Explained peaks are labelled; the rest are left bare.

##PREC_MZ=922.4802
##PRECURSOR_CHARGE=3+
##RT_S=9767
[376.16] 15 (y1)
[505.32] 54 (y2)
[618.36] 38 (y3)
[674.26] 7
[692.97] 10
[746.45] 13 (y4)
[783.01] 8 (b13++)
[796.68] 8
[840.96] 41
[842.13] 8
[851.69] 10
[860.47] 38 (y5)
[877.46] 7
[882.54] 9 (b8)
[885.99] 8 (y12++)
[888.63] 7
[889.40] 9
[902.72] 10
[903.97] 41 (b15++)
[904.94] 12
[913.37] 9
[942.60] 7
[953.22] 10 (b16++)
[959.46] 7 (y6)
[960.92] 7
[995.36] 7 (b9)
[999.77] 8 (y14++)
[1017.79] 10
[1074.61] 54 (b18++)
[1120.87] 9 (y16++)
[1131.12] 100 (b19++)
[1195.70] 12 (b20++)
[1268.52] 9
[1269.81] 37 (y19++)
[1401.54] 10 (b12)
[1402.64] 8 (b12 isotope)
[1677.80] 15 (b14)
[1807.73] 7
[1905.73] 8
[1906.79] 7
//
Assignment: NIPTVNENLENYYLEVNQLEK[TMT6plex] (prob. 0.99)
Precursor error: +2.4 ppm; Backbone bonds with an ion: 14 of 20; From protein: Lumican (LUM, P51884); Residues: 268-288; Protein's organism: Homo sapiens; Observed mass: 2764.419 Da; Order not shown by the fragments: N1-I2, P3-V5, N6-E7, E10-Y12

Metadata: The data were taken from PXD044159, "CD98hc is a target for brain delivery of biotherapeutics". Species of origin: Homo sapiens. Digested with trypsin. Acquired on Orbitrap Fusion with CID. The fragment scans are low resolution (about ±0.5 m/z).